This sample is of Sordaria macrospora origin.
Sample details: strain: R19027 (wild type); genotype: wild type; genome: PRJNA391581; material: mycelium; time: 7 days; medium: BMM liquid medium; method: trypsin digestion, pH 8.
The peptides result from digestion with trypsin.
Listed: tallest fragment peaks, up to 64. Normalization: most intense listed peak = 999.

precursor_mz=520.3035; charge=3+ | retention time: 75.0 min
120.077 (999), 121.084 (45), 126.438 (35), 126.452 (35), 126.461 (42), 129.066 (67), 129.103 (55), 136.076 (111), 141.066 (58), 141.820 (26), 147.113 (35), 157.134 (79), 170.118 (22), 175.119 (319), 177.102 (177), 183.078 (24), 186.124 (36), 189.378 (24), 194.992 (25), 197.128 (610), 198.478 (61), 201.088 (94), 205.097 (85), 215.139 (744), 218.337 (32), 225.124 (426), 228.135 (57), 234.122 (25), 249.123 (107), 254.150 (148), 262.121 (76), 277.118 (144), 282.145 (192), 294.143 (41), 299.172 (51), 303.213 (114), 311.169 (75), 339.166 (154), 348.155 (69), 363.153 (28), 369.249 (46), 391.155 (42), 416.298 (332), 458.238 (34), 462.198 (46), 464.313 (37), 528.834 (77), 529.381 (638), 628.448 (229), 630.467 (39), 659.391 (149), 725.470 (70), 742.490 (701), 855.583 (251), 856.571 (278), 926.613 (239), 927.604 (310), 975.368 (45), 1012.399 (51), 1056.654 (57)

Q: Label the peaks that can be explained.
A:
175.119: y1
303.213: y2
416.298: y3
529.381: y4
628.448: y5
742.490: y6
855.583: y7
926.613: y8
725.470: y6-NH3
225.124: b2-H2O
282.145: b3-H2O
339.166: b4-H2O
215.139: a2
177.102: internal-GF-CO
201.088: internal-EA
205.097: internal-GF
228.135: internal-LN
249.123: internal-FE-CO
277.118: internal-FE
299.172: internal-ALN
348.155: internal-FEA

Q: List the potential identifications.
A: ELGGFEALNVILKR
Est. probability: 0.99

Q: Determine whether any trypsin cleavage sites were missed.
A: 1 skipped, after K13.

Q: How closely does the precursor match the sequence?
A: Error +0.5 ppm vs. calculated m/z 520.3032.

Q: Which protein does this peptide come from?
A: HECT-type E3 ubiquitin transferase (SMACR_06263, A0A8S8ZDN5), residues 1290 to 1303.

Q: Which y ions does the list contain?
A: y1, y2, y3, y4, y5, y6, y7 and y8.